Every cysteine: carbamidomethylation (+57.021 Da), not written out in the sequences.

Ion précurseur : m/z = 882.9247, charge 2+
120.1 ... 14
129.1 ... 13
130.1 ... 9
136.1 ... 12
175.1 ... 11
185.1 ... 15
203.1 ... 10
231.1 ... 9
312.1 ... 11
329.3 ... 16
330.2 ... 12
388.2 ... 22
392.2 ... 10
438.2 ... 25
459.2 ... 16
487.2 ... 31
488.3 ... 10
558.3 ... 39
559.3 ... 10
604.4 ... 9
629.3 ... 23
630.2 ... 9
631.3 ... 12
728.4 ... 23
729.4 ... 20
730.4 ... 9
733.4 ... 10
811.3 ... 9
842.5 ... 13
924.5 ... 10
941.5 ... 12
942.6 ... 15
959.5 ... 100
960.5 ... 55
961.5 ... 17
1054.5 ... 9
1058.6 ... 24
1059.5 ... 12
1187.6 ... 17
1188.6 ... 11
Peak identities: 120.1 -> immonium F, 175.1 -> y1 or a2, 185.1 -> b2-H2O, 203.1 -> b2, 312.1 -> y3-NH3, 329.3 -> y3, 604.4 -> y5, 733.4 -> y6, 941.5 -> y8-H2O, 942.6 -> y8-NH3, 959.5 -> y8, 960.5 -> y8 13C, 1058.6 -> y9, 1059.5 -> y9 13C, 1187.6 -> y10, 1188.6 -> y10 13C
Interpretation: TTLDFEVPEEFQPGR, firm
PTMs: none
Formula: C79H117N19O27
Monoisotopic mass: 1763.8366 Da
Share of listed intensity explained: 48%
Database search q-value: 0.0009
From protein: Neural cell adhesion molecule 1-like (A0A913XXA0)
Position in protein: 636-650
Organism: Exaiptasia diaphana
Neutral mass: 1763.835 Da
Residues the ladder does not order: L3-F5, P8-E9, F11-Q12, P13-R15

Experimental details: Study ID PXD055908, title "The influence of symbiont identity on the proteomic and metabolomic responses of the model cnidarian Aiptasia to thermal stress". The biological source of the sample is Exaiptasia diaphana. Host fraction separated from symbionts by centrifugation, freeze-dried; proteins from metabolite-extraction pellet by filter-aided prep (SDC, reduction, alkylation, trypsin), C18 desalting; nanoLC C18 gradient, Orbitrap Fusion Lumos DDA top-20 HCD, ion-trap MS2. Conditions of this sample: material: host tissue fraction (symbionts removed). Digest: trypsin. Instrument: Orbitrap Fusion Lumos; fragmentation: HCD. Fragment m/z values are accurate only to about 0.5.